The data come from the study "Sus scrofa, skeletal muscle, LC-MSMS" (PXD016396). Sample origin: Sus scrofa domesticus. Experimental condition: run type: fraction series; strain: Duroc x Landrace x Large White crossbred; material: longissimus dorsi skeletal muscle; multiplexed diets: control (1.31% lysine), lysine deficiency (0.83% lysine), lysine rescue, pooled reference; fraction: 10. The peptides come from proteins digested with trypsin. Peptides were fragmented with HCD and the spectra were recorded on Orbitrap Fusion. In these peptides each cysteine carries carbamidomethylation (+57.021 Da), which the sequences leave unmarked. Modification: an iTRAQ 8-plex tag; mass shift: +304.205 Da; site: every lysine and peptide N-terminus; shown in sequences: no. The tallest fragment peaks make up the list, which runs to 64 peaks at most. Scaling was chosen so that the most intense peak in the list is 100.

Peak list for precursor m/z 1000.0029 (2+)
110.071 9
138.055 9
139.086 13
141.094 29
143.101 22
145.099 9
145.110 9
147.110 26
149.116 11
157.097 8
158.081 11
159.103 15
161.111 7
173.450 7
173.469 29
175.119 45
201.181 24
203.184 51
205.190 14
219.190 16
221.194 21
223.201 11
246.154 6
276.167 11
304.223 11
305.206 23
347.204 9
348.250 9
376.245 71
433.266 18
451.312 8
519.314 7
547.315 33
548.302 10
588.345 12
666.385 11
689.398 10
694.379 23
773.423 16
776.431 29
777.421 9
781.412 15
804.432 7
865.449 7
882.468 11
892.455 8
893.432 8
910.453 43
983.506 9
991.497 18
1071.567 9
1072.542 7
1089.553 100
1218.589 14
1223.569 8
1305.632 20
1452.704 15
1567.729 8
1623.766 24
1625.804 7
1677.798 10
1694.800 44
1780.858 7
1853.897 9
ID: AGNFSEPSESTGAITAR [0.99]
Molecular formula: C77[13C]7H135N24[15N]O31; Explained intensity: 51%; Neutral mass: 1997.991 Da; Stretches of unproven order: P7-E9, G12-I14
Fragment matches:
y1	175.119
y2	246.154
y3	347.204
a1	348.250
b1	376.245
b2	433.266
a3	519.314
b3	547.315
y6	588.345
a4	666.385
y7	689.398
b4	694.379
y8	776.431
b5	781.412
a6	882.468
b6-H2O	892.455
b6-NH3	893.432
b6	910.453
p-NH3^2	991.497
y11-NH3	1072.542
y11	1089.553
y12	1218.589
b9	1223.569
y13	1305.632
y14	1452.704
y16	1623.766